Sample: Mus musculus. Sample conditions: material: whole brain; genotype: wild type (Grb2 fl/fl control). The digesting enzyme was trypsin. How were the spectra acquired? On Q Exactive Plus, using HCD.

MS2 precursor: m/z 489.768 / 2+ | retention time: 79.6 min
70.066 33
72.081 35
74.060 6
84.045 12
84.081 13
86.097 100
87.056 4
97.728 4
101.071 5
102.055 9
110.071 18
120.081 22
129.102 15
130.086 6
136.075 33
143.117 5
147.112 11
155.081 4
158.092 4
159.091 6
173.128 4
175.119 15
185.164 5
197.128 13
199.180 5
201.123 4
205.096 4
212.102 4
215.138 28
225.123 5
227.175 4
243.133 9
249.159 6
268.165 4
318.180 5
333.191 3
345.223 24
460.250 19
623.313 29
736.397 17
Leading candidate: ELLYDGLR (prob. 99%)
Mods: none
Calculated monoisotopic mass: 977.5182 Da
Explained intensity: 57%
Bonds covered: 5 of 7
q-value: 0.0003
Taxon: Mus musculus
Order taken from the database: E1-L2, G6-L7
Matched peaks: 84.045 = imm(E-H2O), 86.097 = imm(L/I), 102.055 = a1+, 136.075 = imm(Y), 158.092 = y1-NH3+, 175.119 = y1+, 199.180 = int(LL-CO), 215.138 = a2+, 225.123 = b2-H2O+, 227.175 = int(LL), 243.133 = b2+, 345.223 = y3+, 460.250 = y4+, 623.313 = y5+, 736.397 = y6+